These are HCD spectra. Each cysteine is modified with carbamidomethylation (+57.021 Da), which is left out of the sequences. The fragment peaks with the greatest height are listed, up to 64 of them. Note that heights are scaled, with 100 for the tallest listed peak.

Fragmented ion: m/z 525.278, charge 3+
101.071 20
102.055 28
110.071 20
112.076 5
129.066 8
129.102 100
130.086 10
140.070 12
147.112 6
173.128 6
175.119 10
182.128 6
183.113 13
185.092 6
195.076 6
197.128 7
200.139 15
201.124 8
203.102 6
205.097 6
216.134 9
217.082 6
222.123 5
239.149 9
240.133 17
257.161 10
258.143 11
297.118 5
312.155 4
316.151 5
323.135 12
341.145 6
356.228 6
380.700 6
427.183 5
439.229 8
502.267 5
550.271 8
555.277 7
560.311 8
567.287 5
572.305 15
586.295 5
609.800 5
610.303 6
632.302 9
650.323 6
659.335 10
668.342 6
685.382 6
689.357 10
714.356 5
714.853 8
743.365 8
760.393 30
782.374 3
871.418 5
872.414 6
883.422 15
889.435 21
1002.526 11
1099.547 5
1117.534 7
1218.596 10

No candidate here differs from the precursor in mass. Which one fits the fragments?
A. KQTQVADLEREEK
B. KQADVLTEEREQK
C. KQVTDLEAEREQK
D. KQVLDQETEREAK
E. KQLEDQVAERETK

Answer: C (KQVTDLEAEREQK).

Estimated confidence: 99%
Peak identities:
101.071  immonium Q
102.055  immonium E
129.102  y1-H2O
130.086  y1-NH3
147.112  y1
239.149  b2-H2O
240.133  b2-NH3
257.161  b2
258.143  y2-NH3
316.151  int. VTD
356.228  b3
380.700  y6^2+
550.271  y9-H2O^2+
555.277  b5-NH3
560.311  y4
572.305  b5
609.800  y10^2+
610.303  y10^2+ 13C
650.323  b11^2+
659.335  y11^2+
685.382  b6
689.357  y5
714.356  b12^2+
714.853  y12-NH3^2+
743.365  y6-NH3
760.393  y6
871.418  y7-H2O
872.414  y7-NH3
889.435  y7
1002.526  y8
1099.547  y9-H2O
1117.534  y9
1218.596  y10